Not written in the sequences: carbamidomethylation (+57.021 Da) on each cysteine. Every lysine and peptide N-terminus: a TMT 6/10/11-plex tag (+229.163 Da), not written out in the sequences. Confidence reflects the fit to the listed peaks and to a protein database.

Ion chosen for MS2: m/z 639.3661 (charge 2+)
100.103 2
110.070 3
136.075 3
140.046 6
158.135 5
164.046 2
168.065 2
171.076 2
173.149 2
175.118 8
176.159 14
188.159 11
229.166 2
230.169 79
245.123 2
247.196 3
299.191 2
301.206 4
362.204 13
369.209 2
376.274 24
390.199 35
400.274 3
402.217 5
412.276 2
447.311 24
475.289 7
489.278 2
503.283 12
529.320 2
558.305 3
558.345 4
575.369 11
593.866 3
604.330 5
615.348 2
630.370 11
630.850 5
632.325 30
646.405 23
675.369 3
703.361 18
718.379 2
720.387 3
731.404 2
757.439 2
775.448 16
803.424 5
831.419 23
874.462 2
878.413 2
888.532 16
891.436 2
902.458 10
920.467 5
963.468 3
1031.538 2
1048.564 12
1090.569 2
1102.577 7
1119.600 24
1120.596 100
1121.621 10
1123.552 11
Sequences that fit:
- CLEAQAK 0.99
PTMs: only the fixed ones; Monoisotopic mass: 1276.7215 Da; Protein's organism: Nematostella vectensis
Assignments:
m/z 376.27: y1
m/z 447.31: y2
m/z 575.37: y3
m/z 646.41: y4
m/z 775.45: y5
m/z 888.53: y6
m/z 390.20: b1
m/z 503.28: b2
m/z 632.33: b3
m/z 703.36: b4
m/z 831.42: b5
m/z 902.46: b6
m/z 558.35: y3-NH3
m/z 757.44: y5-H2O
m/z 362.20: a1
m/z 475.29: a2
m/z 604.33: a3
m/z 675.37: a4
m/z 803.42: a5
m/z 874.46: a6
m/z 630.85: p-NH3²⁺
m/z 230.17: tag ion

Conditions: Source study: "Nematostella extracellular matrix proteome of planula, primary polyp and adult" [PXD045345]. The sample derives from Nematostella vectensis. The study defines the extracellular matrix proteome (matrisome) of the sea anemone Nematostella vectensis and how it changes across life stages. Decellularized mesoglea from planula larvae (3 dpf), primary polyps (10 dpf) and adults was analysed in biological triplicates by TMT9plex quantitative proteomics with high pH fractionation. Experimental condition: material: decellularized mesoglea (extracellular matrix). Cleaved with trypsin. Source instrument: Q Exactive.